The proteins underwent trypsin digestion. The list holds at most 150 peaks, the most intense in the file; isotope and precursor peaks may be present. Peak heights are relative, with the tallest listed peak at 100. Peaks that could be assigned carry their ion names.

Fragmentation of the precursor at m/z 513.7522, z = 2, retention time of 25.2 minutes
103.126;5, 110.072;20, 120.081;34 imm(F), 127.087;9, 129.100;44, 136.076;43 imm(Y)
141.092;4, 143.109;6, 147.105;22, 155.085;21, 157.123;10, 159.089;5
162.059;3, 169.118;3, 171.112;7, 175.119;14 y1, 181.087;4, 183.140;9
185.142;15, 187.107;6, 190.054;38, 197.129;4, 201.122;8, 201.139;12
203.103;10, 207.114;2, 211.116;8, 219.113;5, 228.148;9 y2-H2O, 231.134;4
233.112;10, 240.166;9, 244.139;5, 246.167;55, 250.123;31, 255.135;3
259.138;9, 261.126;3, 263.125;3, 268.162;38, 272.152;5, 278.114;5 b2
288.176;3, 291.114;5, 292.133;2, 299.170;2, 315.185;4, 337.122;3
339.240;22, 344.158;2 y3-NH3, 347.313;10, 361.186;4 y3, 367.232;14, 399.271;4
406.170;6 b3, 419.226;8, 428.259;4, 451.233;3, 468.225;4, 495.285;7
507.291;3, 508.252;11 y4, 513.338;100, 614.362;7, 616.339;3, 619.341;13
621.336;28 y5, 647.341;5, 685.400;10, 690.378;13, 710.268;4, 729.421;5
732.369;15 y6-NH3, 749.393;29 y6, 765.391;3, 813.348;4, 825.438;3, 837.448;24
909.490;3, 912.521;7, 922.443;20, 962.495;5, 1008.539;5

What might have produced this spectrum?
1) NYQLFDAR: 0.98

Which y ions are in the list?
y1, y3, y4, y5 and y6.

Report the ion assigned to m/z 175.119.
Ion y1 is the peak at m/z 175.119: the last residue (R), charge 1+.

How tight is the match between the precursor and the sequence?
The calculated m/z comes out at 513.7538, for an error of -3.1 ppm.

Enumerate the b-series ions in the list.
b2 and b3.